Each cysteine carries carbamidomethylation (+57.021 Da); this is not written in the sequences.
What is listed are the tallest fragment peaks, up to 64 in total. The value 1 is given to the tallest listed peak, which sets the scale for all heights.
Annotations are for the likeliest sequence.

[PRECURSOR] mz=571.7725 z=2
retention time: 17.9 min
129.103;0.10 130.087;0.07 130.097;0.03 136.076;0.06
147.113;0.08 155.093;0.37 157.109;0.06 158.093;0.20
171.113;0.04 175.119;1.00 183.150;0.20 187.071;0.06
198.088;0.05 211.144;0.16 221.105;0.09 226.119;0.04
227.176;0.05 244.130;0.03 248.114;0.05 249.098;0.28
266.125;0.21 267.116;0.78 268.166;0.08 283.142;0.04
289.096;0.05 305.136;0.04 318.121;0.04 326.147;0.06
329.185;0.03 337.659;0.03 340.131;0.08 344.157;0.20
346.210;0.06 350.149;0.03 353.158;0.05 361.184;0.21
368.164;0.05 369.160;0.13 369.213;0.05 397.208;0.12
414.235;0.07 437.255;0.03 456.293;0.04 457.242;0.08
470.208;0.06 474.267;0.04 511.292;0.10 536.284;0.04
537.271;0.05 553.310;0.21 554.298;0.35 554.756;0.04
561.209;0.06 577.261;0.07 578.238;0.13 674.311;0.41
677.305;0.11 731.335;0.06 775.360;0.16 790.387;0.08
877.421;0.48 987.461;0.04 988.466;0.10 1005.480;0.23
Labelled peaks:
157.109  y1-H2O
158.093  y1-NH3
175.119  y1
248.114  b2-H2O
249.098  b2-NH3
266.125  b2
329.185  QSL internal
353.158  b3
561.209  y4-NH3
578.238  y4
677.305  y5
790.387  y6
877.421  y7
987.461  y8-H2O
1005.480  y8
Sequence: HQSLVCQDR
Probability: 99%
Not ruled out: none
Elemental formula: C45H75N17O16S
Theoretical neutral mass: 1141.5298 Da
Precursor error: +0.5 ppm
Backbone bonds with an ion: 6 of 8
Protein: Outer membrane usher protein PmfC (pmfC, P53514)
Organism: Proteus mirabilis
Neutral mass: 1141.530 Da

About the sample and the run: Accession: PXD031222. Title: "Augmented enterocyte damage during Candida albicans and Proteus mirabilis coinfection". Species listed for the study: Candida albicans and Proteus mirabilis HI4320. The sample: strain: HI4320; medium: KBM cell culture medium; treatment: none (unconditioned medium); time: 5 h. Digestion: trypsin. Analysis was carried out on Q Exactive HF.